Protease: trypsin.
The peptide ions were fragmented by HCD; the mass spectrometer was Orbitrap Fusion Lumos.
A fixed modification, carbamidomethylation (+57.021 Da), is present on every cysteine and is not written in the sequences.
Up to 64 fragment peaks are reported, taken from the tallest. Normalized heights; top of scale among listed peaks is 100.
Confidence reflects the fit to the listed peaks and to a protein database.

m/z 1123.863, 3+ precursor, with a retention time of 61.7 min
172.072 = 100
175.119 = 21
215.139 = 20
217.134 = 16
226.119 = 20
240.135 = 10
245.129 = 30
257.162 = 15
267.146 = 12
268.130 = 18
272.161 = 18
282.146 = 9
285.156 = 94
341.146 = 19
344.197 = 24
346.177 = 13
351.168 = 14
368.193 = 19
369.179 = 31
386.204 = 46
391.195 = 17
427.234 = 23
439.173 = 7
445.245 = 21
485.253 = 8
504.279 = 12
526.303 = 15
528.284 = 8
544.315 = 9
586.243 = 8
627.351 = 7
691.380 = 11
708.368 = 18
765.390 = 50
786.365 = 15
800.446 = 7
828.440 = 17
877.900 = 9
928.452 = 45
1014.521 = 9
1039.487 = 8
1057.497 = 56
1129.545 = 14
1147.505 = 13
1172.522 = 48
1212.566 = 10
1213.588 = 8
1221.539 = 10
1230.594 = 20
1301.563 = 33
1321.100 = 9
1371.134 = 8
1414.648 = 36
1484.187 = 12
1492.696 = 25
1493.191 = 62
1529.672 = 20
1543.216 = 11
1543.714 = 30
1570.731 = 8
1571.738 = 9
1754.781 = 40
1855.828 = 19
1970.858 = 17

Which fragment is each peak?
y1 +R at 175.119, y3 +SE at 391.195, y4 +L at 504.279, y6 +GF at 708.368, y7 +G at 765.390, y8 +Y at 928.452, y9 +E at 1057.497, y10 +D at 1172.522, y11 +E at 1301.563, y12 +L at 1414.648, y13 +D at 1529.672, y15 +PQ at 1754.781, y15++ at 877.900, y16 +T at 1855.828, y17 +D at 1970.858, y19++ +HW at 1147.505, y22++ +TVF at 1321.100, y25++ +PFV at 1492.696, y26++ +T at 1543.216, b2 +NG at 172.072, b3 +I at 285.156, b4 +T at 386.204, y6-NH3++ at 346.177, y9-H2O at 1039.487, y25-NH3++ at 1484.187, b3-H2O at 267.146, b3-NH3 at 268.130, b4-H2O at 368.193, b4-NH3 at 369.179, b21-H2O++ at 1212.566, a3 at 257.162, internal IT at 215.139, internal PF-CO at 217.134, internal PQ at 226.119, internal PF at 245.129, internal GIT at 272.161, internal PQD at 341.146, internal PFV at 344.197, internal HWD at 439.173, internal TPFV at 445.245, internal TVFH at 485.253, internal PFVTV at 544.315, internal FHWD at 586.243, internal PFVTVF at 691.380, y25++ isotope at 1493.191, y26++ isotope at 1543.714

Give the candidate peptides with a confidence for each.
NGITPFVTVFHWDTPQDLEDEYGGFLSER
Reliability: 99%